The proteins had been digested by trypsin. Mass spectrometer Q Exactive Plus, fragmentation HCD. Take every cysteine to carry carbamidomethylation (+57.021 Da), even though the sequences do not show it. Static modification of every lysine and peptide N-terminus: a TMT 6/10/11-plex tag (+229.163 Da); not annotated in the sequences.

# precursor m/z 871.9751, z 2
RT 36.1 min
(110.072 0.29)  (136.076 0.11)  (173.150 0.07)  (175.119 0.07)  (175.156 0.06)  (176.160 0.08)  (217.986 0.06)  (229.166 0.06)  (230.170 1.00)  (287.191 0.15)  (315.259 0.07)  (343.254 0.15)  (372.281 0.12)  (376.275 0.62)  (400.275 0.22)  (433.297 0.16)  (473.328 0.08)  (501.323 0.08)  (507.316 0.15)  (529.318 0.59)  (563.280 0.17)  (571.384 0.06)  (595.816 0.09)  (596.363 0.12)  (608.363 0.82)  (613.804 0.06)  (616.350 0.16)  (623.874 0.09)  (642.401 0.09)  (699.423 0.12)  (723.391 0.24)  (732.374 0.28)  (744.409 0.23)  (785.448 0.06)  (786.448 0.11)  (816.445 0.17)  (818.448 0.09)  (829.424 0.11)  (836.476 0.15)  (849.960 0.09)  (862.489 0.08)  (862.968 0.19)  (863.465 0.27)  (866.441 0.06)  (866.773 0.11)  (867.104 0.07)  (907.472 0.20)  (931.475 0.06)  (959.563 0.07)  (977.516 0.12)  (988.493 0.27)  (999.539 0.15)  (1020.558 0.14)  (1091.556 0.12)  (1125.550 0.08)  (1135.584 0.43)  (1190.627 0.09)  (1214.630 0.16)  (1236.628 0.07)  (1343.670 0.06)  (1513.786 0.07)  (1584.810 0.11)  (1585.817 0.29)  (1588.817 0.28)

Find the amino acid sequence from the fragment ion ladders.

At charge 2+, a precursor m/z of 871.9751 gives a neutral mass of 1741.936 Da.

y series | from C-terminus | start H2O + H+ (19.018):
y1 376.275: +357.257 = K(+229.16)
y2 507.316: +131.041 = M
y3 608.363: +101.047 = T
y4 723.391: +115.028 = D
y5 836.476: +113.085 = L/I
y6 999.539: +163.063 = Y
y8 1214.630: +215.091 = a gap that fits N + T, or Q + S (order open)
y9 1343.670: +129.040 = E
The gap from the last y ion to the whole peptide (MH+) is 399.27, which corresponds to a gap that fits A + V, or G + L/I, after taking off the terminal +229.16 (order open)

b ladder as read from the N-terminus, with a proton (1.007) as the base:
b1 287.191: +286.184 = G with the terminal +229.16
b2 400.275: +113.084 = L/I
b3 529.318: +129.043 = E
b4 616.350: +87.032 = S
b5 744.409: +128.059 = Q
b6 907.472: +163.063 = Y
b7 1020.558: +113.086 = L/I
b8 1135.584: +115.026 = D
b9 1236.628: +101.044 = T
From the end of the b ladder to the whole peptide (MH+, less water): 488.30 = a gap that fits K(+229.16) + M (order open)

The matching peptide is GLESQYIDTMK; 1741.933 Da is its calculated mass. The mass differences alone cannot distinguish L from I.

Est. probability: 0.99
Ion assignments: 376.275: y1, 507.316: y2, 608.363: y3, 723.391: y4, 836.476: y5, 999.539: y6, 1214.630: y8, 1343.670: y9, 287.191: b1, 400.275: b2, 529.318: b3, 616.350: b4, 744.409: b5, 907.472: b6, 1020.558: b7, 1135.584: b8, 1236.628: b9, 372.281: a2, 501.323: a3, 862.968: p-H2O++, 863.465: p-NH3++, 136.076: imm. Y, 230.170: tag ion